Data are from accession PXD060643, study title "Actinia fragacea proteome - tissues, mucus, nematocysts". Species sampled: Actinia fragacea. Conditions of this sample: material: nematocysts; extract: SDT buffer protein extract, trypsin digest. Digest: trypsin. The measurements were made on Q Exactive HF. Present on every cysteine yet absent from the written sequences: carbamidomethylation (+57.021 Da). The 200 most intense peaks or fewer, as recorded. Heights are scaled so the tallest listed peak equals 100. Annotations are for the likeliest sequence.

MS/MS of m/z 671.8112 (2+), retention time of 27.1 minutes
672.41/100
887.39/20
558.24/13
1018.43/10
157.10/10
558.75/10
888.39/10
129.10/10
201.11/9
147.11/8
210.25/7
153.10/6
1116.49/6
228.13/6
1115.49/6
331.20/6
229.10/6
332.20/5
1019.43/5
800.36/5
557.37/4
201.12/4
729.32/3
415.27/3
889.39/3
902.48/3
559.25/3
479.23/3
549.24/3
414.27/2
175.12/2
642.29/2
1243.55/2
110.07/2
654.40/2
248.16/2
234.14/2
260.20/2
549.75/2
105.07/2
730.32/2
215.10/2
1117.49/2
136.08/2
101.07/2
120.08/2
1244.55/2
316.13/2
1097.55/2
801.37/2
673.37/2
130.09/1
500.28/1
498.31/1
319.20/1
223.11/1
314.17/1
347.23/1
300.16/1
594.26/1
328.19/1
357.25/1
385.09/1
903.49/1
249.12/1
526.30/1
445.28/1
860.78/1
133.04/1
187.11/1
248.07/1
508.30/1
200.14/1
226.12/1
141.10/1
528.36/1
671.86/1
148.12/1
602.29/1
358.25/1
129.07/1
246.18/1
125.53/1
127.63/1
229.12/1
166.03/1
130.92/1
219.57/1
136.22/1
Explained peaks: 147.11 y1 | 248.16 y2 | 319.20 y3 | 479.23 y4 | 642.29 y5 | 729.32 y6 | 800.36 y7 | 887.39 y8 | 1018.43 y9 | 1115.49 y10 | 558.24 y10++ | 1243.55 y12 | 157.10 b2 | 228.13 b3 | 130.09 y1-NH3 | 549.24 y10-H2O++ | 129.10 a2 | 200.14 a3 | 101.07 internal GA-CO | 129.07 internal GA | 201.11 internal PM-CO | 226.12 internal GAP | 229.10 internal PM | 316.13 internal PMS | 133.04 C(cam) immonium | 136.08 Y immonium | 148.12 y1 iso1 | 549.75 y10-H2O++ iso1 | 558.75 y10++ iso1 | 559.25 y10++ iso2 | 730.32 y6 iso1 | 801.37 y7 iso1 | 888.39 y8 iso1 | 889.39 y8 iso2 | 1019.43 y9 iso1 | 1116.49 y10 iso1 | 1117.49 y10 iso2 | 1244.55 y12 iso1
Potential peptides:
  VGAPMSASYCATK (99%)
PTMs: only the fixed ones; Elemental formula: C56H91N15O19S2; Monoisotopic mass: 1341.6057 Da; Mass error: +1.6 ppm; Share of listed intensity explained: 47%; Bonds covered: 12 of 12; Precursor neutral mass: 1341.608 Da